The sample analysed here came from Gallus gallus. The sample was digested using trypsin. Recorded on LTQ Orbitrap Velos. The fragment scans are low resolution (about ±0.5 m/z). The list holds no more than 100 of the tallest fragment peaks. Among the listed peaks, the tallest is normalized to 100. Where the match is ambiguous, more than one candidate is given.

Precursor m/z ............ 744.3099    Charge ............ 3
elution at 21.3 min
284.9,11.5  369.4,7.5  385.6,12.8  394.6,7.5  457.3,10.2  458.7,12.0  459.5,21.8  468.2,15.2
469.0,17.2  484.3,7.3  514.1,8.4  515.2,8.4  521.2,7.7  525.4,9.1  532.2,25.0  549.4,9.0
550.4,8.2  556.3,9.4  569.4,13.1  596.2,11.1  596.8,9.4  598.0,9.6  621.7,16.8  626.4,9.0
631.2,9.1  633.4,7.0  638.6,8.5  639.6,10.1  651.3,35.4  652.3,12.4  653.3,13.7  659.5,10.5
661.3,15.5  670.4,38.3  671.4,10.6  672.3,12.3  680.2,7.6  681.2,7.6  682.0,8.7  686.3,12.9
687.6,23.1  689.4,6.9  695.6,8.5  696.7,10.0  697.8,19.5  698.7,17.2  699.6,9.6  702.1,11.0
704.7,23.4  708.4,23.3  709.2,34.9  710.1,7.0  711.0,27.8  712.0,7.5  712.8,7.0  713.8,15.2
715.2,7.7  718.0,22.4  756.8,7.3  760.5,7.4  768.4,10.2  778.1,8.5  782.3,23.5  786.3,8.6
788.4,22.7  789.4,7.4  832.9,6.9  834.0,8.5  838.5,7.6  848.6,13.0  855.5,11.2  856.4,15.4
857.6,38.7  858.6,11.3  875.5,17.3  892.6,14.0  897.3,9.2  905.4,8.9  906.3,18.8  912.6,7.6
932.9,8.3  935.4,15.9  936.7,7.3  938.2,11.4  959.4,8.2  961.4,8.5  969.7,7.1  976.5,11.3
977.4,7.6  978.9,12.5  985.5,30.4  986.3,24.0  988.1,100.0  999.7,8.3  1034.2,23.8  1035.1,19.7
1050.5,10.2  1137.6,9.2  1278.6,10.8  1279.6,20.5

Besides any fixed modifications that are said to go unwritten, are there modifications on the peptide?
Reportable modification: yes; carbamidomethylation on C4, carbamidomethylation on C5 and carbamidomethylation on C15.

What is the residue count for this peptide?
18 residues.

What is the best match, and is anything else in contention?
* QKTC[+57.0215]C[+57.0215]VDTTSDFHTC[+57.0215]QDK - secure, 99%

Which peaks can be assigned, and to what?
[(394.6, "y6++"), (532.2, "y4-H2O+"), (569.4, "y9++"), (633.4, "y5-H2O+"), (651.3, "y5+"), (652.3, "y5+ M+1"), (661.3, "b5-NH3+ or y11-H2O++"), (670.4, "y11++"), (788.4, "y6+"), (789.4, "y6+ M+1"), (857.6, "y14++"), (912.6, "b15-H2O++"), (935.4, "y7+"), (976.5, "b8-NH3+ or b16-H2O++"), (985.5, "b16++"), (988.1, "y16++"), (1050.5, "y8+"), (1137.6, "y9+")]

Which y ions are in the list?
y5, y6, y7, y8, y9, y11, y14 and y16.

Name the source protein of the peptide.
Gallinacin-11 (GAL11, Q6IV20), residues 57 to 74 (shared; other genes: 1).